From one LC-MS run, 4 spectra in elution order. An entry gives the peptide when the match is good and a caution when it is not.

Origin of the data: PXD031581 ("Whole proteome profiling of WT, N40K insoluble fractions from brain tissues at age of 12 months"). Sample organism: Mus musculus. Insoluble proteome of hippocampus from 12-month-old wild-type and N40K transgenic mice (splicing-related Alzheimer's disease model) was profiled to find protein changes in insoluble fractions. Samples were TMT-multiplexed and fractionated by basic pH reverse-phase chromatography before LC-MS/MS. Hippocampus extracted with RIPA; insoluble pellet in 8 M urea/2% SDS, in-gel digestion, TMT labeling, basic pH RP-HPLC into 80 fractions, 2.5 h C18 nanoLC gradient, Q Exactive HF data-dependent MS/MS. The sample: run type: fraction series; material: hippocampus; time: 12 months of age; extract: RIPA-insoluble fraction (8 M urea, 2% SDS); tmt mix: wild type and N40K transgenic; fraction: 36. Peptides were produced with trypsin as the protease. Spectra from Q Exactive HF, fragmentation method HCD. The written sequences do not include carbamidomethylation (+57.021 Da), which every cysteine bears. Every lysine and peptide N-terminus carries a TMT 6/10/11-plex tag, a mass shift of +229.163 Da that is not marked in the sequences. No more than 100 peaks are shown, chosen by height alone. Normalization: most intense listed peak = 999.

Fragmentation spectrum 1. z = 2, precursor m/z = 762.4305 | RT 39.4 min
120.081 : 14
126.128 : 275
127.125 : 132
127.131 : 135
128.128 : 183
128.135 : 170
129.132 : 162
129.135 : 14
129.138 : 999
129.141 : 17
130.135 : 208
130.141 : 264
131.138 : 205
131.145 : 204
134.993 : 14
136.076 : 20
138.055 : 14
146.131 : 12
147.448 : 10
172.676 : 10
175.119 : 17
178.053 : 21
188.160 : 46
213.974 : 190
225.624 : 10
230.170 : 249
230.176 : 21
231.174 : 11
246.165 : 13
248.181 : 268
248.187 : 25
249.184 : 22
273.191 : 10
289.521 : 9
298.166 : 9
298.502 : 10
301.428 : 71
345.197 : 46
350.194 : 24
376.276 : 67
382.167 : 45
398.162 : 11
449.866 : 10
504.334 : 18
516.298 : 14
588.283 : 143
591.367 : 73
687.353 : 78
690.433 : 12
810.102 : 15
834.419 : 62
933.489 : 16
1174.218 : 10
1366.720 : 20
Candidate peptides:
* DQN[+0.9840]VFVSQK 75%
* DQ[+0.9840]NVFVSQK 25%
Same sequence; the site is what is uncertain.
Ions assigned (top candidate): 120.081 (Imm-F); 126.128 (tag reporter); 127.125 (tag reporter); 127.131 (tag reporter); 128.128 (tag reporter); 128.135 (tag reporter); 129.132 (tag reporter); 129.135 (tag reporter); 129.138 (tag reporter); 129.141 (tag reporter); 130.135 (tag reporter); 130.141 (tag reporter); 131.138 (tag reporter); 131.145 (tag reporter); 230.170 (cleaved tag); 231.174 (cleaved tag isotope); 345.197 (b1); 376.276 (y1); 504.334 (y2); 588.283 (b3); 591.367 (y3); 687.353 (b4); 690.433 (y4); 834.419 (b5); 933.489 (b6)

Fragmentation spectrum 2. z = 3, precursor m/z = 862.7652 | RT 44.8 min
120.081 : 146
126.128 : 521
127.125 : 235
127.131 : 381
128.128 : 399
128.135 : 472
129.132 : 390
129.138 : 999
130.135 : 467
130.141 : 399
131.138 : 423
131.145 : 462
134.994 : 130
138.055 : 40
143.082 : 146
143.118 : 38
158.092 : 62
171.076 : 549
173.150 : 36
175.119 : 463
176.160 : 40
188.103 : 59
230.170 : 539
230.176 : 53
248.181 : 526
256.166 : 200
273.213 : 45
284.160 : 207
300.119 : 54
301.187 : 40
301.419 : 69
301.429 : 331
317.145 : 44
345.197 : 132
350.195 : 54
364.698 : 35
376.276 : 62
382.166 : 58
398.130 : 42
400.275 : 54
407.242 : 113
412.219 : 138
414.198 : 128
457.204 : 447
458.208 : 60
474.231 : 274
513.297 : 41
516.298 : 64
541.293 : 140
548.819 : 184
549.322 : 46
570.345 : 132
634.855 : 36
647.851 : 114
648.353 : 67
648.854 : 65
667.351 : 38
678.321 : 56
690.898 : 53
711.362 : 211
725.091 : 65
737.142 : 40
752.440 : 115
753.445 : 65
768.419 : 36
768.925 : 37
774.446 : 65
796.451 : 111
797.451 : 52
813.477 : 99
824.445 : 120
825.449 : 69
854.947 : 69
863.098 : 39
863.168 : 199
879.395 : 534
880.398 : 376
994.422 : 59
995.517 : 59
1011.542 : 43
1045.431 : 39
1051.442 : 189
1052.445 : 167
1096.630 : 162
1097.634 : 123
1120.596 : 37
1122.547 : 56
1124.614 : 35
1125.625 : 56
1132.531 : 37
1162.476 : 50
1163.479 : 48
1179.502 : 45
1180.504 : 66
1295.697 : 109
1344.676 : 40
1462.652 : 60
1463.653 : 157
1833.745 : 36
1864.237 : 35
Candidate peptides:
* DGRP[+15.9949]GLP[+15.9949]GLP[+15.9949]GIQGDGGSGFP[+15.9949]GER 75%
* something else 25%
Ions assigned: 120.081 (Imm-F); 126.128 (tag reporter); 127.125 (tag reporter); 127.131 (tag reporter); 128.128 (tag reporter); 128.135 (tag reporter); 129.132 (tag reporter); 129.138 (tag reporter); 130.135 (tag reporter); 130.141 (tag reporter); 131.138 (tag reporter); 131.145 (tag reporter); 158.092 (y1-NH3); 175.119 (y1); 230.170 (cleaved tag); 284.160 (internal-P[+15.9949]GL); 300.119 (internal-P[+15.9949]GE); 345.197 (b1); 364.698 (b5²⁺); 412.219 (internal-P[+15.9949]GIQ); 414.198 (internal-IQGD); 457.204 (y4-NH3); 458.208 (y4-NH3 isotope); 474.231 (y4); 541.293 (b3-NH3); 647.851 (b11²⁺); 648.353 (b11²⁺ isotope); 648.854 (b11²⁺ 2nd isotope); 678.321 (y6); 711.362 (b5-NH3); 768.419 (b13²⁺); 768.925 (b13²⁺ isotope); 824.445 (b6-NH3); 825.449 (b6-NH3 isotope); 879.395 (y9); 880.398 (y9 isotope); 994.422 (y10); 1011.542 (b8); 1051.442 (y11); 1052.445 (y11 isotope); 1162.476 (y12-NH3); 1163.479 (y12-NH3 isotope); 1179.502 (y12); 1462.652 (y15)

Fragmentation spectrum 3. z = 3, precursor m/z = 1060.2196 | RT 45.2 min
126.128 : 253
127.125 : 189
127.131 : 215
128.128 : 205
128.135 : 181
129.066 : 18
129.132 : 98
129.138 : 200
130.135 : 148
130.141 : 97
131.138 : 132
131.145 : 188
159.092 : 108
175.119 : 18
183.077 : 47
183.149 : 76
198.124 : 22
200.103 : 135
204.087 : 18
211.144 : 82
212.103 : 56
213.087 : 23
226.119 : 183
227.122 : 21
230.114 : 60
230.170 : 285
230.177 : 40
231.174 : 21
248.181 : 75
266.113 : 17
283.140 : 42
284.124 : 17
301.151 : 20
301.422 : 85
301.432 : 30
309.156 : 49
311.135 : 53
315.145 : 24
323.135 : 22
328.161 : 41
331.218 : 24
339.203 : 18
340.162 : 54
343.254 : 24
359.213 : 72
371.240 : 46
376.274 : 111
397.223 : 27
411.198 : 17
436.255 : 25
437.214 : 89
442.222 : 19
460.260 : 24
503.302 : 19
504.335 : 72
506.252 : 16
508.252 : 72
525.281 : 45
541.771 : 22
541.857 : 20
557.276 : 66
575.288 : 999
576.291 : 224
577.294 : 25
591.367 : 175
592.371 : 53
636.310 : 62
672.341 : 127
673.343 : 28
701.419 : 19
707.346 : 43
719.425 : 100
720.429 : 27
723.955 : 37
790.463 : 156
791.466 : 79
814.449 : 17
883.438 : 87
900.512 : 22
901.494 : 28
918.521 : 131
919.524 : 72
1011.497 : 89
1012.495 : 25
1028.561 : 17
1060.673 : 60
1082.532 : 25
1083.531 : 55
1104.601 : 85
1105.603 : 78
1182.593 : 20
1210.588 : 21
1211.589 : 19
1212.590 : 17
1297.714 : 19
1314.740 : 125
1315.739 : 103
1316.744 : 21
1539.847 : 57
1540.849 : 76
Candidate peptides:
* ETDPPNQAQAQTQPQPLWQAQSQK as its M+1 isotope 98%
Ions assigned: 126.128 (tag reporter); 127.125 (tag reporter); 127.131 (tag reporter); 128.128 (tag reporter); 128.135 (tag reporter); 129.132 (tag reporter); 129.138 (tag reporter); 130.135 (tag reporter); 130.141 (tag reporter); 131.138 (tag reporter); 131.145 (tag reporter); 159.092 (Imm-W); 183.149 (internal-PL-CO); 198.124 (internal-QP-CO); 200.103 (internal-QA); 211.144 (internal-PL); 212.103 (internal-PN); 213.087 (internal-DP); 226.119 (internal-QP); 227.122 (internal-QP isotope); 230.114 (internal-QT); 230.170 (cleaved tag); 231.174 (cleaved tag isotope); 283.140 (internal-AQT-H2O); 301.151 (internal-AQT); 309.156 (internal-PPN); 315.145 (internal-WQ); 328.161 (internal-QAQ); 331.218 (a1); 339.203 (internal-QPL); 340.162 (internal-PNQ); 359.213 (b1); 376.274 (y1); 397.223 (internal-PLW); 411.198 (internal-PNQA); 436.255 (internal-PQPL); 437.214 (internal-PPNQ); 460.260 (b2); 504.335 (y2); 508.252 (internal-PPNQA); 525.281 (internal-QPLW); 557.276 (b3-H2O); 575.288 (b3); 576.291 (b3 isotope); 577.294 (b3 2nd isotope); 591.367 (y3); 592.371 (y3 isotope); 636.310 (internal-PPNQAQ); 672.341 (b4); 673.343 (b4 isotope); 701.419 (y4-H2O); 719.425 (y4); 720.429 (y4 isotope); 790.463 (y5); 791.466 (y5 isotope); 883.438 (b6); 900.512 (y6-H2O); 901.494 (y6-NH3); 918.521 (y6); 919.524 (y6 isotope); 1011.497 (b7); 1012.495 (b7 isotope); 1082.532 (b8); 1083.531 (b8 isotope); 1104.601 (y7); 1105.603 (y7 isotope); 1182.593 (a9); 1210.588 (b9); 1211.589 (b9 isotope); 1212.590 (b9 2nd isotope); 1297.714 (y9-NH3); 1314.740 (y9); 1315.739 (y9 isotope); 1316.744 (y9 2nd isotope); 1539.847 (y11); 1540.849 (y11 isotope)

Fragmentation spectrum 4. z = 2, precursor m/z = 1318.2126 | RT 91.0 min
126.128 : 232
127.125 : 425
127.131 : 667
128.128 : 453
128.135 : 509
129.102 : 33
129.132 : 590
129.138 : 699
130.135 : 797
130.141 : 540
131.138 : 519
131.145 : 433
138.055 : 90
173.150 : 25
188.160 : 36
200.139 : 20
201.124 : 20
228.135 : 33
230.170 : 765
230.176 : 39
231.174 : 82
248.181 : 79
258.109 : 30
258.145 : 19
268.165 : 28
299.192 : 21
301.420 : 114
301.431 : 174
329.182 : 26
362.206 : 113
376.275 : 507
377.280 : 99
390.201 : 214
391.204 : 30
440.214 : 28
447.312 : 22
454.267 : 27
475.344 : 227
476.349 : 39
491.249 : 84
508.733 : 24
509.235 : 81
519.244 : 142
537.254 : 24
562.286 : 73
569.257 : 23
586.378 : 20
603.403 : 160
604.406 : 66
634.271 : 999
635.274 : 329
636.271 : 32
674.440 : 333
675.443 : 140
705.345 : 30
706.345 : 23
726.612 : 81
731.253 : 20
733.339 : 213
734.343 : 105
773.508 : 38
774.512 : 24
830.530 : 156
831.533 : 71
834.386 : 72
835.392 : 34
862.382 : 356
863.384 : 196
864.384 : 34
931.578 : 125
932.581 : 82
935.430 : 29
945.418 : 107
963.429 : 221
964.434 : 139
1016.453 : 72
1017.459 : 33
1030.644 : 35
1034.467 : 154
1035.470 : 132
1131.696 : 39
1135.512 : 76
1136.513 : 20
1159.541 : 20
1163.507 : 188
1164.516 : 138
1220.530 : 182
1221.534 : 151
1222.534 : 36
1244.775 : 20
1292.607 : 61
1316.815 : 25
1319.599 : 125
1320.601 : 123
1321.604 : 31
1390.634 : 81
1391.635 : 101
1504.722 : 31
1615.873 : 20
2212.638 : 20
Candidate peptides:
* CEDVETAEGVALTVTGVAQVK as its M+1 isotope 99%
Ions assigned: 126.128 (tag reporter); 127.125 (tag reporter); 127.131 (tag reporter); 128.128 (tag reporter); 128.135 (tag reporter); 129.132 (tag reporter); 129.138 (tag reporter); 130.135 (tag reporter); 130.141 (tag reporter); 131.138 (tag reporter); 131.145 (tag reporter); 200.139 (internal-QV-CO); 201.124 (internal-TV); 228.135 (internal-QV); 230.170 (cleaved tag); 231.174 (cleaved tag isotope); 258.109 (internal-AEG); 258.145 (internal-VTG); 329.182 (internal-TGVA); 362.206 (a1); 376.275 (y1); 377.280 (y1 isotope); 390.201 (b1); 391.204 (b1 isotope); 475.344 (y2); 476.349 (y2 isotope); 491.249 (a2); 519.244 (b2); 586.378 (y3-NH3); 603.403 (y3); 604.406 (y3 isotope); 634.271 (b3); 635.274 (b3 isotope); 674.440 (y4); 675.443 (y4 isotope); 705.345 (a4); 706.345 (a4 isotope); 733.339 (b4); 734.343 (b4 isotope); 773.508 (y5); 774.512 (y5 isotope); 830.530 (y6); 831.533 (y6 isotope); 834.386 (a5); 835.392 (a5 isotope); 862.382 (b5); 863.384 (b5 isotope); 864.384 (b5 2nd isotope); 931.578 (y7); 932.581 (y7 isotope); 935.430 (a6); 945.418 (b6-H2O); 963.429 (b6); 964.434 (b6 isotope); 1016.453 (b7-H2O); 1017.459 (b7-H2O isotope); 1030.644 (y8); 1034.467 (b7); 1035.470 (b7 isotope); 1131.696 (y9); 1135.512 (a8); 1136.513 (a8 isotope); 1163.507 (b8); 1164.516 (b8 isotope); 1220.530 (b9); 1221.534 (b9 isotope); 1222.534 (b9 2nd isotope); 1244.775 (y10); 1390.634 (b11); 1391.635 (b11 isotope)